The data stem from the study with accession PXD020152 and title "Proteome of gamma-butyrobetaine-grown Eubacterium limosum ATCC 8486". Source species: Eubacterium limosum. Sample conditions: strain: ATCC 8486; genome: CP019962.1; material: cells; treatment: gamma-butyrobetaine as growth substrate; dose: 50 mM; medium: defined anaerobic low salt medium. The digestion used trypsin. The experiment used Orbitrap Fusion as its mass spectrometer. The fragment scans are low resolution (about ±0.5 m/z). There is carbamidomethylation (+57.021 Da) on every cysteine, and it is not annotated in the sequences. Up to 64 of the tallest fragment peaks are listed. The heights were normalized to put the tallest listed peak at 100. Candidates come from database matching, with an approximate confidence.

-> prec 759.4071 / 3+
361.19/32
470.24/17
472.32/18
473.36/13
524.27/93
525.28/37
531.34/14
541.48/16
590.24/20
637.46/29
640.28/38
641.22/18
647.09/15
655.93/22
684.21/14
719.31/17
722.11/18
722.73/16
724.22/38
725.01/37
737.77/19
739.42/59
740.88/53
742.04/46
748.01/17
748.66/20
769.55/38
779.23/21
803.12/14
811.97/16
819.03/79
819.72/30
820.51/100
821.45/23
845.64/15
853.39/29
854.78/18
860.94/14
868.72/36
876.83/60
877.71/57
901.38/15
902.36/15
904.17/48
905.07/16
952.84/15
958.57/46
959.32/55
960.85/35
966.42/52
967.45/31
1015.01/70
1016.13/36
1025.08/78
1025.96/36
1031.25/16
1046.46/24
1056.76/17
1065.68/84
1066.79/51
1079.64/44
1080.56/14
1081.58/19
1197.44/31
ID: NLEIAVVGGGDTAIEEAIYLTK - secure
PTMs: none
Error: +2.1 ppm
Explained intensity: 64%
Backbone bonds with an ion: 17 of 21
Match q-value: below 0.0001
Neutral mass: 2275.199 Da
Residues the ladder does not order: D11-A13, E15-A17
Assigned peaks: 361.19 (y3); 470.24 (b4); 524.27 (y4); 525.28 (y4 iso1); 590.24 (b13-H2O++); 637.46 (y5); 640.28 (b6); 641.22 (b6 iso1); 647.09 (b14-H2O++); 655.93 (b14++); 684.21 (y12++); 739.42 (b7); 740.88 (y14++); 769.55 (y15++); 819.03 (y16++); 820.51 (b17++); 853.39 (b9); 868.72 (y17++); 876.83 (b18++); 904.17 (y18++); 958.57 (b19++); 960.85 (y19++); 966.42 (y8); 967.45 (y8 iso1); 1015.01 (b20++); 1025.08 (y20++); 1056.76 (b21-H2O++); 1065.68 (b21++); 1079.64 (y9); 1080.56 (y9 iso1); 1081.58 (y21++); 1197.44 (b13)